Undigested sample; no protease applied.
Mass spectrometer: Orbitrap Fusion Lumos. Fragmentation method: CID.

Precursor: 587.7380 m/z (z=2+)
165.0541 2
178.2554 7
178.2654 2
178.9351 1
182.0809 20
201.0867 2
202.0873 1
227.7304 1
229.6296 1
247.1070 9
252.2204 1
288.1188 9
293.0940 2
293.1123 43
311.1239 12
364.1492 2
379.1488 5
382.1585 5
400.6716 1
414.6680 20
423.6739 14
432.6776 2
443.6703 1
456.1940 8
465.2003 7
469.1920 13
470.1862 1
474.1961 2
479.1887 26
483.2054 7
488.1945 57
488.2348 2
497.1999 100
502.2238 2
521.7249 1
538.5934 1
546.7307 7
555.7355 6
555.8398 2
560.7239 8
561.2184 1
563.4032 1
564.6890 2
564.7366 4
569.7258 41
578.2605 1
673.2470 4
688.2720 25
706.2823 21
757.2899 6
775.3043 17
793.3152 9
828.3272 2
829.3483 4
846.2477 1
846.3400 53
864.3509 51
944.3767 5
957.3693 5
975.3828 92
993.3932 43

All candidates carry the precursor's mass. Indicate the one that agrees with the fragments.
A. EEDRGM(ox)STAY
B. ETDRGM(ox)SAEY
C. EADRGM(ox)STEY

Choose B, ETDRGM(ox)SAEY. Matched b and y ion counts: 3 for A, 14 for B and 8 for C.

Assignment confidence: 0.99
Matched peaks:
182.0809: y_1
201.0867: int AE
288.1188: int SAE
293.1123: y_2-18
311.1239: y_2
364.1492: y_3-18
382.1585: y_3
423.6739: b_8-18(2+)
432.6776: b_8(2+)
469.1920: y_4
488.1945: b_9-18(2+)
497.1999: b_9(2+)
502.2238: b_4
555.7355: precursor-64(2+)
673.2470: y_6
688.2720: b_6-18
706.2823: b_6
775.3043: b_7-18
793.3152: b_7
829.3483: y_7
846.3400: b_8-18
864.3509: b_8
944.3767: y_8
975.3828: b_9-18
993.3932: b_9